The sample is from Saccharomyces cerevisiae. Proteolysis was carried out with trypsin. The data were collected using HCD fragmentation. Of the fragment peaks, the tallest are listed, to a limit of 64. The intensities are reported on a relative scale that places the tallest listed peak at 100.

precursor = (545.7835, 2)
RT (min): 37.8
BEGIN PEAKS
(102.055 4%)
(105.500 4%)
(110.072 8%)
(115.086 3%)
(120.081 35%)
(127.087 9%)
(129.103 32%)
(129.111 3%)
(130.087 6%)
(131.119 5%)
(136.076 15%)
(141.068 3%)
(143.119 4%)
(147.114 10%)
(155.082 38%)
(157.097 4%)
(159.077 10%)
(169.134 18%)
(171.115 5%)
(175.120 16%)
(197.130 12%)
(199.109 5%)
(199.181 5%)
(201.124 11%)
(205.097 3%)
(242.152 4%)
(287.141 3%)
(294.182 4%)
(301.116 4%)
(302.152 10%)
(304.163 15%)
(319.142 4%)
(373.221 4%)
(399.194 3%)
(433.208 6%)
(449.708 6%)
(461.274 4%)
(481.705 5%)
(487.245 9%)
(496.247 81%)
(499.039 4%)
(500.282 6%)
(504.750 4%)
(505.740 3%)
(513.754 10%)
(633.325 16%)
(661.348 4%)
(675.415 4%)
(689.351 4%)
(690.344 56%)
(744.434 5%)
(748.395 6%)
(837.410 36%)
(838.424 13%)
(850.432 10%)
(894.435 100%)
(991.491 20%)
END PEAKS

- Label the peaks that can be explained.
  102.06 -> immonium E; 120.08 -> immonium F; 127.09 -> internal PG-28; 155.08 -> internal PG; 169.13 -> a2; 175.12 -> y1; 197.13 -> b2; 201.12 -> internal SI; 205.10 -> internal GF; 287.14 -> y2-17; 302.15 -> internal PGF; 304.16 -> y2; 433.21 -> y3; 487.25 -> y9-18(2+); 496.25 -> y9(2+); 633.33 -> y5; 690.34 -> y6; 837.41 -> y7; 894.44 -> y8; 991.49 -> y9

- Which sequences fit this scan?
  VPGFGSIEER [99%]

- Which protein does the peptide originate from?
  Triacylglycerol lipase 2 (TGL2, P54857), residues 105 to 114.

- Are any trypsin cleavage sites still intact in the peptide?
  None present.

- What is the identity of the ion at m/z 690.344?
  Identity of m/z 690.344: y6 - the last 6 residues (GSIEER), charge 1+.